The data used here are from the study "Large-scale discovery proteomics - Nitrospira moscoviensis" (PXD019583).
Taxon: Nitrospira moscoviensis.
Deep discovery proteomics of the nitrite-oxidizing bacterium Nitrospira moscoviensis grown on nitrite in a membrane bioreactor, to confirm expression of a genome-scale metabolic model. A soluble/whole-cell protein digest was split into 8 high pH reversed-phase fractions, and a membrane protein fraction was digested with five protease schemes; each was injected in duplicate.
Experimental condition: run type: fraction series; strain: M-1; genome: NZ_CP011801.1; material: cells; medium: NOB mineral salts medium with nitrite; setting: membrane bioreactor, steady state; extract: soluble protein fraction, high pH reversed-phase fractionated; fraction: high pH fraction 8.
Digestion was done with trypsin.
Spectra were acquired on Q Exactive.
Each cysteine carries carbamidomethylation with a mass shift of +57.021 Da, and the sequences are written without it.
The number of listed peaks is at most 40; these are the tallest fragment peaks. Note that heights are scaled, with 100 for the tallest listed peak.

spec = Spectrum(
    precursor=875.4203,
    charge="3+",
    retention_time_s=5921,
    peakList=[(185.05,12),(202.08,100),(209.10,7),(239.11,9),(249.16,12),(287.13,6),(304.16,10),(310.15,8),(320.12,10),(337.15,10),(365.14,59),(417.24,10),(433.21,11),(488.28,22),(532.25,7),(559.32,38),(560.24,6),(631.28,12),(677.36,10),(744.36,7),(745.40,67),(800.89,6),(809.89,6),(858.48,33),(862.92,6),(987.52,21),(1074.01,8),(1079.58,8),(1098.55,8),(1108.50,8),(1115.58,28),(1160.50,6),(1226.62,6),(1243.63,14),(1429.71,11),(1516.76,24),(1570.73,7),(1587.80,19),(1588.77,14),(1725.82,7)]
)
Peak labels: {"304.16": "y2", "417.24": "y3", "488.28": "y4", "559.32": "y5", "745.40": "y6", "858.48": "y7", "987.52": "y8", "1115.58": "y9", "1243.63": "y10", "1429.71": "y11", "1516.76": "y12", "862.92": "y14++", "1074.01": "y18++", "202.08": "b2", "365.14": "b3", "1108.50": "b10", "287.13": "y2-NH3", "1098.55": "y9-NH3", "1226.62": "y10-NH3", "185.05": "b2-NH3", "337.15": "a3", "209.10": "int HA", "239.11": "int TH", "310.15": "int ATH"}
Interpretation: SNYISYATHASWQQEIWAAIER
Confidence in the match: 99%
Other contenders: none
Molecular formula: C119H170N32O36 | Theoretical neutral mass: 2623.2455 Da | Mass error: -2.5 ppm | Matched intensity: 78% | Source protein: Pyruvate:ferredoxin oxidoreductase alpha subunit (porA, A0A0K2G8Q9) | Organism: Nitrospira moscoviensis | Observed mass: 2623.239 Da | Residues whose order the peaks leave open: S1-N2, S5-T8, H9-A10, E21-R22